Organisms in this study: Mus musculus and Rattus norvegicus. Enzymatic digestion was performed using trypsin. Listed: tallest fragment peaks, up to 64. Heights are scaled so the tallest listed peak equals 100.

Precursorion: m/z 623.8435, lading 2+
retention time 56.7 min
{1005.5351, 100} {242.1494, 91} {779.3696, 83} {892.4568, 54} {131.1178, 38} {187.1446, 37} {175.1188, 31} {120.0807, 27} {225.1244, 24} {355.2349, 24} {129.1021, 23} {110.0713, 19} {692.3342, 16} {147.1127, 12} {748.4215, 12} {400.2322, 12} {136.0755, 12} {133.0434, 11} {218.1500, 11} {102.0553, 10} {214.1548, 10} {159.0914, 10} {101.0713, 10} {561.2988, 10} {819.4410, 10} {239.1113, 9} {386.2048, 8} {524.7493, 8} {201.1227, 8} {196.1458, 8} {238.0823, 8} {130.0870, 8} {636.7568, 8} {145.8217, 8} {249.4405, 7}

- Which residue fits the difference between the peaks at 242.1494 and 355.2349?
  That is a gap of 113.0855, so it matches leucine or isoleucine (L/I) (residue mass 113.0841).

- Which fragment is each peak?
  y1 +R = 175.1188 | y5 = 561.2988 | y6 +M = 692.3342 | y7 +S = 779.3696 | y8 +L = 892.4568 | y9 +L = 1005.5351 | b2 +LQ = 242.1494 | b3 +L = 355.2349 | b2-NH3 = 225.1244 | a2 = 214.1548 | internal-LS = 201.1227 | immonium Q = 101.0713 | immonium E = 102.0553

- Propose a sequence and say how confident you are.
  LQLLSMETGVR
Conf.: very high, 99%

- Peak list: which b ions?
  b2 and b3.

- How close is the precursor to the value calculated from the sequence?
  Error in ppm: -2.1 (calculated m/z 623.8448).

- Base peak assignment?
  For m/z 1005.5351, the assignment is y9: the last 9 residues (LLSMETGVR), charge 1+.

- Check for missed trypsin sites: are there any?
  None present.